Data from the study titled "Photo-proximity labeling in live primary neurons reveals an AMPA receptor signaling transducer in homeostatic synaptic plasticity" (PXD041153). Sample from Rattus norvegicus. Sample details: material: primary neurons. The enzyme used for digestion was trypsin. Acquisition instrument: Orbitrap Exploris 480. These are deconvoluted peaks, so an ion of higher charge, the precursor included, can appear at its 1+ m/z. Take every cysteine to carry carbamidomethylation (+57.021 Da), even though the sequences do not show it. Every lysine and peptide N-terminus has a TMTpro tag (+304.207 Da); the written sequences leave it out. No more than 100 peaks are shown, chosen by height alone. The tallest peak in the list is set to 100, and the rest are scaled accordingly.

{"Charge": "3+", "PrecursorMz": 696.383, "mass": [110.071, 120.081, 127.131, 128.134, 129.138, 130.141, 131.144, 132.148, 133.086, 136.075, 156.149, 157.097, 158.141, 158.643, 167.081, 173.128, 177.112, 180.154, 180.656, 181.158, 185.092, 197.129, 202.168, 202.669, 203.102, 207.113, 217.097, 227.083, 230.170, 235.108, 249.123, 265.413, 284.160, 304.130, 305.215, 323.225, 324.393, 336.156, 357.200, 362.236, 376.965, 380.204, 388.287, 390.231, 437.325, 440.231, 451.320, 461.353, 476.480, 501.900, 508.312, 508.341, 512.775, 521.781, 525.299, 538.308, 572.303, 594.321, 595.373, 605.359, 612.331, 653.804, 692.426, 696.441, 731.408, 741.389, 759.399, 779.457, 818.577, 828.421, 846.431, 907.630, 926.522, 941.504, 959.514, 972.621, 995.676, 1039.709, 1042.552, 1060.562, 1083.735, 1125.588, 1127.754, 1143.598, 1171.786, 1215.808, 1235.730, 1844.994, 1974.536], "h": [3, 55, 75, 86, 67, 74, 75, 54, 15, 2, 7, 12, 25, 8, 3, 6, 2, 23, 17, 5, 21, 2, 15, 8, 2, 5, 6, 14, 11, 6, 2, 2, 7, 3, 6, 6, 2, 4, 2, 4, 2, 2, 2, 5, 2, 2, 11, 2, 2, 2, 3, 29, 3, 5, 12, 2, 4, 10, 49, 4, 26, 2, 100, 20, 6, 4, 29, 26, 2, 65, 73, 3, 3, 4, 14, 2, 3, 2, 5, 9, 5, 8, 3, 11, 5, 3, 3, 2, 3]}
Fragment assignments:
ion	m/z
y_1 +K	451.320
y_2 +G	508.341
y_3 +S	595.373
y_4 +P	692.426
y_5 +S	779.457
y_5++	390.231
y_6 +F	926.522
b_1 +G	362.236
b_2 +Y	525.299
b_3 +S	612.331
b_4 +F	759.399
b_5 +S	846.431
b_6 +L	959.514
b_7 +T	1060.562
b_3-H2O	594.321
b_4-H2O	741.389
b_5-H2O	828.421
b_6-H2O	941.504
b_7-H2O	1042.552
b_8-H2O	1143.598
a_4	731.408
int(SP-CO)	157.097
int(SP-H2O)	167.081
int(SP)	185.092
int(TT)	203.102
int(SF-CO)	207.113
int(SF-H2O)	217.097
int(SF)	235.108
int(TF)	249.123
int(TFS)	336.156
F immonium	120.081
Y immonium	136.075
tag ion	305.215
tag reporter	127.131
tag reporter	128.134
tag reporter	129.138
tag reporter	130.141
tag reporter	131.144
tag reporter	132.148
Rank 1: GYSFSLTTFSPSGK
Assignment confidence: 99%
Chemical formula: C84[13C]14H149N17[15N]4O28; Calculated mass: 2086.1232 Da; Explained intensity: 79%; Cleavages seen: 13 of 13; Species: Rattus norvegicus; Neutral mass: 2086.127 Da